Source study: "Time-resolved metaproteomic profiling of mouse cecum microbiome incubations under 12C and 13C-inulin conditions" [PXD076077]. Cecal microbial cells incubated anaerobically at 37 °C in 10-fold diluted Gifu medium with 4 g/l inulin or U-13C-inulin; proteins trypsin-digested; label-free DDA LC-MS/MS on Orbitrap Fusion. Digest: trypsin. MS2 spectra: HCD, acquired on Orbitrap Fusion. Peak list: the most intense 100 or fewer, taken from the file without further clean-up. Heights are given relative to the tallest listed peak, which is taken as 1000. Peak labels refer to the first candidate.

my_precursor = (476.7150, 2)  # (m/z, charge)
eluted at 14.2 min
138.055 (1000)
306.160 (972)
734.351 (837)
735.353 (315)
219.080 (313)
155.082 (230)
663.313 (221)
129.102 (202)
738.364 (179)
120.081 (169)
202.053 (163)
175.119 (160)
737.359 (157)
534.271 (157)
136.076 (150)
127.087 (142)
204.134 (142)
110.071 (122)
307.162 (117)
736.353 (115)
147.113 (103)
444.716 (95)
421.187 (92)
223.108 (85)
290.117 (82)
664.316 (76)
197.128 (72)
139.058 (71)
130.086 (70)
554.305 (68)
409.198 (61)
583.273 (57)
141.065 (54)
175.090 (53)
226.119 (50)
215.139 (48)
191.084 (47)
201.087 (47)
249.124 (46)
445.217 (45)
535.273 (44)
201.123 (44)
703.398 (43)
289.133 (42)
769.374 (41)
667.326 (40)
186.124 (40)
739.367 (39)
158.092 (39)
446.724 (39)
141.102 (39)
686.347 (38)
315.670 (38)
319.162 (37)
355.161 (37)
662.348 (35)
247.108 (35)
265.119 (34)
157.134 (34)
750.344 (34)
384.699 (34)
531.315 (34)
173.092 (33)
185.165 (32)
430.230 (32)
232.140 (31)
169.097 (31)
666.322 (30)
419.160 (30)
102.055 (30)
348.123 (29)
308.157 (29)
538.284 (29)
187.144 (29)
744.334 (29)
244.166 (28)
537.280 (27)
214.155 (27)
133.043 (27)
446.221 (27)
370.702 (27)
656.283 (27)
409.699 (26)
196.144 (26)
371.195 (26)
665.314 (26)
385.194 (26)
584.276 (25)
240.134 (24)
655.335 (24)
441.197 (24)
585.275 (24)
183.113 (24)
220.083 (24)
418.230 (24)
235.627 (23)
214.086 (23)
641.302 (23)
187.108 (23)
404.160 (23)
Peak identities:
y1	175.119
y2	306.160
y3	421.187
y4	534.271
y5	663.313
y6	734.351
y7 2+	441.197
b2	219.080
b3	290.117
b4	419.160
y1-NH3	158.092
y2-NH3	289.133
y3-NH3	404.160
y7-CH4SO 2+	409.198
b2-CH4SO	155.082
b3-CH4SO	226.119
b4-CH4SO	355.161
b6-CH4SO	583.273
a2	191.084
precursor-CH4SO 2+	444.716
internal M(+15.99)AE	348.123
Imm-E	102.055
b2 isotope	220.083
y2 isotope	307.162
y7-CH4SO 2+ isotope	409.699
precursor-CH4SO 2+ isotope	445.217
y4 isotope	535.273
b6-CH4SO isotope	584.276
y5 isotope	664.316
y5 2nd isotope	665.314
y6 isotope	735.353
y6 2nd isotope	736.353
Candidates, best first:
#1 AM(+15.99)AEIDMR: 99%
Modifications: oxidation on M2 | Monoisotopic mass: 951.4154 Da | Matched intensity: 49% | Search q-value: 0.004